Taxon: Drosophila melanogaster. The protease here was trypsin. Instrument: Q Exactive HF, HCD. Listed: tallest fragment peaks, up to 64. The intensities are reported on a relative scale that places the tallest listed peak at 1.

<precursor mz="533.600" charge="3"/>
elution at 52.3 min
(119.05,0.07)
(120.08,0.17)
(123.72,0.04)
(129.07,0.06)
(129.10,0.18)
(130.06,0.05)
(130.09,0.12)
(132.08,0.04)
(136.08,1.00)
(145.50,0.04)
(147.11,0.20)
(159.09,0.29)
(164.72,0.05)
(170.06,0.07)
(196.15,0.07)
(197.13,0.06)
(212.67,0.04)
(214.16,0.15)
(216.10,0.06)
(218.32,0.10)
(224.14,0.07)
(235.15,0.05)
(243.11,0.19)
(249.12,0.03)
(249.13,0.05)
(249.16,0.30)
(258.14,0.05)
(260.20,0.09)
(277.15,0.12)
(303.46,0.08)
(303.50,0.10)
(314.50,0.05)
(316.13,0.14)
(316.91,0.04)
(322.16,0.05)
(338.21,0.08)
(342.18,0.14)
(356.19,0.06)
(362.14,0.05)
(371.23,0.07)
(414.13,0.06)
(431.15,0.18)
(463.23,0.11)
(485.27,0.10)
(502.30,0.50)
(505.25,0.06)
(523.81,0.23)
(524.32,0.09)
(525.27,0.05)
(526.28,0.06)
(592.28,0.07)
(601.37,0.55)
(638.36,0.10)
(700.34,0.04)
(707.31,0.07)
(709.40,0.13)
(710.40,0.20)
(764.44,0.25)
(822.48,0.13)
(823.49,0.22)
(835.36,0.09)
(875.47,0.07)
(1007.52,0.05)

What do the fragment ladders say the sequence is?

Converting the precursor at m/z 533.600 (3+) to neutral mass gives 1597.778 Da.

y ladder as read from the C-terminus, with water plus a proton (19.018) as the base:
y1 147.11: +128.09 = K
y2 260.20: +113.09 = L/I
y4 502.30: +242.10 = maybe N + Q; order not shown
y5 601.37: +99.07 = V
y6 764.44: +163.07 = Y
y8 1007.52: +243.08 = maybe D + Q, or E + N; order not shown
Last y ion to MH+: 591.27 = an unread stretch

b ladder, read from the N-terminal end, beginning with a proton (1.007):
b2 277.15: +276.14 = maybe L/I + Y; order not shown
b3 463.23: +186.08 = W
b4 592.28: +129.05 = E
b5 707.31: +115.03 = D
b6 835.36: +128.05 = Q

These steps get as far as <gap 276.14>WEDQYV<gap 242.10>LK, leaving the gaps open. Read L as L or I.

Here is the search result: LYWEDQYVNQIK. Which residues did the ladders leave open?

The gap of 276.14 is LY, calculated 276.147.
The gap of 242.10 is NQ, calculated 242.102.
The peptide's calculated mass is 1597.778 Da.

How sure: near certain, 99%
Annotation:
y1 147.11
y2 260.20
y4 502.30
y5 601.37
y6 764.44
y8 1007.52
b2 277.15
b3 463.23
b4 592.28
b5 707.31
b6 835.36
y1-H2O 129.10
y1-NH3 130.09
y3-NH3 371.23
y4-NH3 485.27
y7-NH3 875.47
a2 249.16
int(NQ) 243.11
int(WE) 316.13
int(VNQ) 342.18
int(NQI) 356.19
int(WED) 431.15
int(QYVN) 505.25
Imm-Y 136.08
Imm-W 159.09